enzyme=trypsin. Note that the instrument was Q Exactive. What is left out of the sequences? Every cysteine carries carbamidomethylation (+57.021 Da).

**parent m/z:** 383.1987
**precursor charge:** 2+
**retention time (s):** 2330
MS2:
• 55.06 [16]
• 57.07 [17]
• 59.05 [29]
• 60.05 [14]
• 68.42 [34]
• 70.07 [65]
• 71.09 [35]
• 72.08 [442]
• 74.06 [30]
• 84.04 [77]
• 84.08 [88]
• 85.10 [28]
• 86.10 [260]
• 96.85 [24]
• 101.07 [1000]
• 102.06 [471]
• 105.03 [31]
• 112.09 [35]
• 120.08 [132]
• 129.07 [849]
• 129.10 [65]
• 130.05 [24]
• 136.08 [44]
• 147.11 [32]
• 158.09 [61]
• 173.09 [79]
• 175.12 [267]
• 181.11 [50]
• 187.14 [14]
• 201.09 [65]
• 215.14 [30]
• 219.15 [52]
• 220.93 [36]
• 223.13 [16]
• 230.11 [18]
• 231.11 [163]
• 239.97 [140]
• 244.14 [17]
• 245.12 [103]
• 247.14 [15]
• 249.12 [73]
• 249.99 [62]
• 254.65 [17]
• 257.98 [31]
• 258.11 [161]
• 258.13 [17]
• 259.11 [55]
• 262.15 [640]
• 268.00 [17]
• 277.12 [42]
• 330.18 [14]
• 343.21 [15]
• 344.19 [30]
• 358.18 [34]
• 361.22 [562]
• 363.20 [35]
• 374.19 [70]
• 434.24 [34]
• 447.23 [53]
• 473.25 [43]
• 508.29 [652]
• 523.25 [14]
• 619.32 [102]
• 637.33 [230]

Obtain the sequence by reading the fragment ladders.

With m/z 383.1987 and charge 2+, the precursor has a neutral mass of 764.383 Da.

y series, reading in from the C-terminus, initial value water plus a proton (19.018):
y1 175.12: +156.10 = R
y2 262.15: +87.03 = S
y3 361.22: +99.07 = V
y4 508.29: +147.07 = F
y5 637.33: +129.04 = E
From the last y ion to the intact peptide (MH+): 128.06 = a gap, perhaps Q, or A + G

Beginning at a proton (1.007), read the b ions from the N-terminus:
b? 129.07: +128.06 = a gap, perhaps Q, or A + G
b? 258.11: +129.04 = E

Putting the steps together: <128.06>EFVSR. This is not a full sequence.

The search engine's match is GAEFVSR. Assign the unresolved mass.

- GA: calculated 128.059, observed 128.06
Whole peptide: calculated 764.382 Da, measured 764.383.

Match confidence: 99%
Labelled peaks: 60.05 imm(S), 72.08 imm(V), 84.04 imm(E-H2O), 101.07 a(2), 102.06 imm(E), 112.09 imm(R-NH3), 120.08 imm(F), 129.07 b(2), 158.09 y(1)-NH3, 173.09 internal-AE-CO, 175.12 y(1), 201.09 internal-AE, 219.15 internal-FV-CO, 230.11 a(3), 244.14 y(2)-H2O, 245.12 y(2)-NH3, 247.14 internal-FV, 249.12 internal-EF-CO, 254.65 y(4)²⁺, 258.11 b(3), 259.11 internal-EF-H2O, 262.15 y(2), 277.12 internal-EF, 343.21 y(3)-H2O, 344.19 y(3)-NH3, 361.22 y(3), 374.19 p-H2O²⁺, 508.29 y(4), 619.32 y(5)-H2O, 637.33 y(5)